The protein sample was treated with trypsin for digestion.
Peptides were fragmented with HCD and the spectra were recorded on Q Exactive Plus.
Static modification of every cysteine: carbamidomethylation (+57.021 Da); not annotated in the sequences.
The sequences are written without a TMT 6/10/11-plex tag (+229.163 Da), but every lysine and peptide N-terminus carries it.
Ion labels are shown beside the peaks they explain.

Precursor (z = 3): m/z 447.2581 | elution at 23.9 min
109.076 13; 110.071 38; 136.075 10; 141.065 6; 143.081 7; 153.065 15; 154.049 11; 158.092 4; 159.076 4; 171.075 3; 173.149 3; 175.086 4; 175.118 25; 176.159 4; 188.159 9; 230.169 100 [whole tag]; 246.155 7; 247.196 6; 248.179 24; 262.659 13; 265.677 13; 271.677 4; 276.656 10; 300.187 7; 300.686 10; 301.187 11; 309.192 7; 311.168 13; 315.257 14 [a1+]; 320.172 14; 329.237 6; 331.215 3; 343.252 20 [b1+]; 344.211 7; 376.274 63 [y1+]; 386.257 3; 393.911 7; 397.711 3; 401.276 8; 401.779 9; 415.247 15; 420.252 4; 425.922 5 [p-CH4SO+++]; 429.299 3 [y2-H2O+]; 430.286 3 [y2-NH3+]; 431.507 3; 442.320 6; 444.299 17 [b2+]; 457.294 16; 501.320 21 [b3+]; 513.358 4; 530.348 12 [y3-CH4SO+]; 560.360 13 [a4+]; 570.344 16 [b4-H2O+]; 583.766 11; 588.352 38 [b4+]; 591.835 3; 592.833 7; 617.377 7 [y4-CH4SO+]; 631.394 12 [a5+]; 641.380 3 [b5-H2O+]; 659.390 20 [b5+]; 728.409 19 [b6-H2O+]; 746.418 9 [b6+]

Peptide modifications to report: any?
Yes, oxidation on M7.

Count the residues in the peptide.
9 residues in total.

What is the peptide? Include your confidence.
LTGSASM(+15.99)AK
Probability correct: 99%

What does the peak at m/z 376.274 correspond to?
m/z 376.274 corresponds to y1+, i.e. the last residue (K), charge 1+.

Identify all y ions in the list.
y1.

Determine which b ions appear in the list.
b1, b2, b3, b4, b5 and b6.